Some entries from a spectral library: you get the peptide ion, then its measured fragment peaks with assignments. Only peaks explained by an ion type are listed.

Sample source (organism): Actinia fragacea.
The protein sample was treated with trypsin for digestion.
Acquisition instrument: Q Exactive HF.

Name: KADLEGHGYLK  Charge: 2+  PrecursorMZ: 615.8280
add_peak(101.11, 0.09) "a1" | add_peak(102.06, 0.07) "imm(E)" | add_peak(110.07, 0.15) "imm(H)" | add_peak(129.10, 1.00) "y1-H2O" | add_peak(130.09, 0.30) "y1-NH3" | add_peak(136.08, 0.33) "imm(Y)" | add_peak(147.11, 0.55) "y1" | add_peak(183.11, 0.08) "b2-NH3" | add_peak(195.09, 0.06) "internal-GH" | add_peak(200.14, 0.08) "b2"
add_peak(242.19, 0.06) "y2-H2O" | add_peak(260.20, 0.19) "y2" | add_peak(298.14, 0.08) "b3-NH3" | add_peak(315.16, 0.09) "b3" | add_peak(396.19, 0.09) "b8-NH3^2" | add_peak(404.70, 0.26) "b8^2" | add_peak(480.28, 0.10) "y4" | add_peak(486.23, 0.11) "b9^2" | add_peak(557.29, 0.06) "b5" | add_peak(606.82, 0.06) "precursor-H2O^2"
add_peak(607.32, 0.09) "precursor-NH3^2" | add_peak(674.36, 0.19) "y6" | add_peak(803.40, 0.15) "y7" | add_peak(808.39, 0.08) "b8" | add_peak(916.48, 0.13) "y8" | add_peak(971.45, 0.12) "b9" | add_peak(1031.51, 0.29) "y9" | add_peak(1084.54, 0.20) "b10" | add_peak(1102.55, 0.22) "y10"
How sure: 0.99

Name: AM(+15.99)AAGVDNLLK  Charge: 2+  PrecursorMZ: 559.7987
add_peak(129.10, 0.75) "y1-H2O" | add_peak(130.09, 0.22) "y1-NH3" | add_peak(147.11, 0.42) "y1" | add_peak(155.08, 0.35) "b2-CH4SO" | add_peak(191.08, 0.09) "a2" | add_peak(219.08, 0.94) "b2" | add_peak(226.12, 0.12) "b3-CH4SO" | add_peak(228.13, 0.18) "internal-AGV" | add_peak(260.20, 0.32) "y2" | add_peak(290.12, 0.57) "b3"
add_peak(343.16, 0.09) "internal-DNL" | add_peak(373.28, 0.07) "y3" | add_peak(487.32, 0.18) "y4" | add_peak(527.80, 0.14) "precursor-CH4SO^2" | add_peak(602.35, 0.30) "y5" | add_peak(701.42, 0.11) "y6" | add_peak(758.44, 0.60) "y7" | add_peak(829.47, 0.45) "y8" | add_peak(883.49, 0.07) "y9-NH3" | add_peak(900.51, 1.00) "y9"
How sure: 0.99